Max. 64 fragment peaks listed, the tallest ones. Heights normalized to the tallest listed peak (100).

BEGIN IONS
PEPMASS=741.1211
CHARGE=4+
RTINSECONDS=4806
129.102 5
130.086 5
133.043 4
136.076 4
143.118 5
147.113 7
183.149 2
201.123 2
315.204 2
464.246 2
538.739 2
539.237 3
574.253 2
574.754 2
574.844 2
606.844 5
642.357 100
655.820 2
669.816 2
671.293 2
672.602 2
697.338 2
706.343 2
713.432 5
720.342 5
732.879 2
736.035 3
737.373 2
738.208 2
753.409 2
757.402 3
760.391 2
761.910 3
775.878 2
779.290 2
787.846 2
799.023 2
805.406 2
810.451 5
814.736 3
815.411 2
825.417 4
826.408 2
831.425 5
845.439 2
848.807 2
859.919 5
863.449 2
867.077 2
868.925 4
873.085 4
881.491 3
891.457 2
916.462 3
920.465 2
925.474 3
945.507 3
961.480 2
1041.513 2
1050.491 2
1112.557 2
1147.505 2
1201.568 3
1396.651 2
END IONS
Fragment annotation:
147.113	y_1 +K
810.451	y_8
881.491	y_9 +A
1041.513	y_10 +C[Carbamidomethyl]
1112.557	y_11 +A
761.910	y_15^2
1201.568	b_12
669.816	b_13^2 +H
720.342	b_14^2 +T
825.417	b_16^2 +PL
868.925	b_17^2 +S
925.474	b_18^2 +L
873.085	b_26^3
129.102	y_1-H2O
130.086	y_1-NH3
859.919	b_17-H2O^2
916.462	b_18-H2O^2
133.043	C(cam) immonium
Leading candidate: GADVNRMTALGDHTPLSLAC[Carbamidomethyl]AGGHVDVVK
Confidence in the match: 90%
Alternatives: -
Mods: carbamidomethylation on C20; Calculated monoisotopic mass: 2960.4597 Da; Error: -1.5 ppm; Explained intensity: 25%; Bonds covered: 11 of 28; From protein: Ankyrin repeat domain-containing protein 17 isoform X1 (LOC113496677, A0A7E5VUF2); Location: 615-643

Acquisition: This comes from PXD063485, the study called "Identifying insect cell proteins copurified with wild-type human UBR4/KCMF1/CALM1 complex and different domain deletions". The material is from Trichoplusia ni. Experimental condition: strain: High Five cells; material: purified recombinant human UBR4/KCMF1/CALM1 complex with copurified insect proteins; extract: HisTrap affinity and size-exclusion purification. Digestion: trypsin. How were the spectra acquired? On Orbitrap Exploris 480, using HCD.